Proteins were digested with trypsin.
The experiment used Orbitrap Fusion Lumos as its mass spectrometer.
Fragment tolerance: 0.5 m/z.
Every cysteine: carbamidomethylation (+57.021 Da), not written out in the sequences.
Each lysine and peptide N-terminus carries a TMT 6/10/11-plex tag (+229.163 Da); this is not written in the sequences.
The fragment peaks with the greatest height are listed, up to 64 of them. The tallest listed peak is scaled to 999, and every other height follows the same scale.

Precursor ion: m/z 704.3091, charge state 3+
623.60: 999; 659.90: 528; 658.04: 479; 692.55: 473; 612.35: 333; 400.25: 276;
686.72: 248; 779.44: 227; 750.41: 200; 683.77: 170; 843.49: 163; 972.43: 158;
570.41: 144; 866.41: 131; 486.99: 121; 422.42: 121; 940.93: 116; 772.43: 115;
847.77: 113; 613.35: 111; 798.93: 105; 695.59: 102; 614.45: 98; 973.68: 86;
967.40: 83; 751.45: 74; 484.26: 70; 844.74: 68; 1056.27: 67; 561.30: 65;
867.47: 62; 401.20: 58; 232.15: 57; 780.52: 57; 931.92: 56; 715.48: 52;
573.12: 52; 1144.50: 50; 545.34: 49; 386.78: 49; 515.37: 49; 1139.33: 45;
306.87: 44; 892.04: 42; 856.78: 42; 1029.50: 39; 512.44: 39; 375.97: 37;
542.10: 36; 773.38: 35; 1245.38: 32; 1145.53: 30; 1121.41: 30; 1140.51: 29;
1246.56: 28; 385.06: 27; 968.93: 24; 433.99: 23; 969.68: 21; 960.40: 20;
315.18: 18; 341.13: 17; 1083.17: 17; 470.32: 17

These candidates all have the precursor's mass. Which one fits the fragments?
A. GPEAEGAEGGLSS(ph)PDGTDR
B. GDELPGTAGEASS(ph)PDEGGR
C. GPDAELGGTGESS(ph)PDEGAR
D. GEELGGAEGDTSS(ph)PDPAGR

Option D: GEELGGAEGDTSS(ph)PDPAGR.

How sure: 98%
Interpreted peaks: 232.15 y2, 400.25 y4, 612.35 y6, 306.87 y6^2+, 779.44 y7, 866.41 y8, 967.40 y9, 484.26 y9^2+, 1139.33 y11, 570.41 y11^2+, 545.34 b3, 715.48 b5, 772.43 b6, 843.49 b7, 422.42 b7^2+, 972.43 b8, 486.99 b8^2+, 1029.50 b9, 1144.50 b10, 623.60 b11^2+, 798.93 b14^2+, 968.93 b18^2+, 1121.41 y11-H2O, 561.30 y11-H2O^2+, 658.04 b12-H2O^2+, 401.20 y4 isotope, 613.35 y6 isotope, 773.38 b6 isotope, 780.52 y7 isotope, 867.47 y8 isotope, 1140.51 y11 isotope, 1145.53 b10 isotope